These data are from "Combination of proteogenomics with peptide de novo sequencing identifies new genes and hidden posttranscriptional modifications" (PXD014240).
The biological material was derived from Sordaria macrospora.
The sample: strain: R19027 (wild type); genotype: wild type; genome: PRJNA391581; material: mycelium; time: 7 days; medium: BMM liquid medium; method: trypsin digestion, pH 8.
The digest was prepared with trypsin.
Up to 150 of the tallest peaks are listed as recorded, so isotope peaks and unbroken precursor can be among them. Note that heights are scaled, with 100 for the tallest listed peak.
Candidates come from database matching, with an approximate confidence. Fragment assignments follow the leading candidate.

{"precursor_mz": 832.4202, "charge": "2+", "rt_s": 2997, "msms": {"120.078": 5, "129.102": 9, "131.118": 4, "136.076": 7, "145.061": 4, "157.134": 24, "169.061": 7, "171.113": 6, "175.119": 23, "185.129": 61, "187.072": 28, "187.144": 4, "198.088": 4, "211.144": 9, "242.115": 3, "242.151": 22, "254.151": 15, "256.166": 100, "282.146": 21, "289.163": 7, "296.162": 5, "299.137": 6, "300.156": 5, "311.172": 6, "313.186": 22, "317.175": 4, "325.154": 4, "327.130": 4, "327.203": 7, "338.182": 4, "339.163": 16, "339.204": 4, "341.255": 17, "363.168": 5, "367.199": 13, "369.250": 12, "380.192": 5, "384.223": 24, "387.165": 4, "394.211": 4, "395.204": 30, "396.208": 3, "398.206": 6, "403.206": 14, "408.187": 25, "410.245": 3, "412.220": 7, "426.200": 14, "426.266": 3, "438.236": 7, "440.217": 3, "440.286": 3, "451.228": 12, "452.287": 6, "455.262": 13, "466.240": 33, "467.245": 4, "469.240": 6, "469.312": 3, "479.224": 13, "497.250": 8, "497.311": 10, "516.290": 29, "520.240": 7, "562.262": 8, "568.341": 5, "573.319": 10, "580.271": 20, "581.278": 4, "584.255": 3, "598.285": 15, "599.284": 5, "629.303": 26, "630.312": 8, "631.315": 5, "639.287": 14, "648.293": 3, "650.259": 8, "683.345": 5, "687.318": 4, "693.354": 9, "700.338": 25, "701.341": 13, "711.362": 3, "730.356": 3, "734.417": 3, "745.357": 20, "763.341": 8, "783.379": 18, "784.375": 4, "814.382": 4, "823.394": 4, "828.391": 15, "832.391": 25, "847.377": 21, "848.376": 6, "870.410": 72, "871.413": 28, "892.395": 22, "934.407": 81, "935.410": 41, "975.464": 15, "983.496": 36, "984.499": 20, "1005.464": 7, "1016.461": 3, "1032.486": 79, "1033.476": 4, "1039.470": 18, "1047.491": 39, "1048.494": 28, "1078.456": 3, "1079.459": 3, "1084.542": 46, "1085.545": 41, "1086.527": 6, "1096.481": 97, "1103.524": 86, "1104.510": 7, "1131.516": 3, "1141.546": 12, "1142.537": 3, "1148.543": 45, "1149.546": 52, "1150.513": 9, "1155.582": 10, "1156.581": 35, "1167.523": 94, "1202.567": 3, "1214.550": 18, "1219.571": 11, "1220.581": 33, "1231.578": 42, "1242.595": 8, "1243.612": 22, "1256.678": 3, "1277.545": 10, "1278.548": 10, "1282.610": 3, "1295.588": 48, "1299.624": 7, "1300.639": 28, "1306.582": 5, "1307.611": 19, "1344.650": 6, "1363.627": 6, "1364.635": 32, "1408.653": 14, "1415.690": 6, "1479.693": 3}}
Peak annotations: y_1 +R at 175.119, y_2 +N at 289.163, y_3 +N at 403.206, y_4 +L at 516.290, y_6 +ND at 745.357, y_7 +M[+15.9949] at 892.395, y_8 +F at 1039.470, y_8^2 at 520.240, y_9 +G at 1096.481, y_10 +A at 1167.523, y_11 +Q at 1295.588, y_11^2 at 648.293, y_12 +L at 1408.653, y_13 +A at 1479.693, b_2 +IA at 185.129, b_3 +A at 256.166, b_4 +L at 369.250, b_5 +Q at 497.311, b_6 +A at 568.341, b_11 at 1148.543, y_7-CH4SO at 828.391, y_8-CH4SO at 975.464, y_9-CH4SO at 1032.486, y_9-NH3 at 1079.459, y_10-CH4SO at 1103.524, y_11-CH4SO at 1231.578, y_11-H2O^2 at 639.287, b_11-CH4SO at 1084.542, b_11-NH3 at 1131.516, b_12-H2O at 1243.612, a_2 at 157.134, a_4 at 341.255, a_5 at 469.312, internal ALQ at 313.186, internal AALQ at 384.223, b_11-CH4SO isotope at 1085.545, b_11 isotope at 1149.546
Best match: IAALQAGFM[+15.9949]NDLNNR (prob. 0.90)
Modifications: oxidation on M9
Chemical formula: C70H114N22O23S
Mass error: +6.6 ppm
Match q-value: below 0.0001
Measured neutral mass: 1662.826 Da
Order taken from the database: I1-A2, N10-D11
Looks chimeric with: EGLGSATLSM[+15.9949]AYAGYR [z=2] - b_2 at 187.072, b_3 at 300.156, y_2 at 338.182, y_3 at 395.204, y_4 at 466.240, y_5 at 629.303, y_6 at 700.338, y_7 at 847.377, y_8 at 934.407, y_9 at 1047.491, y_13 at 1363.627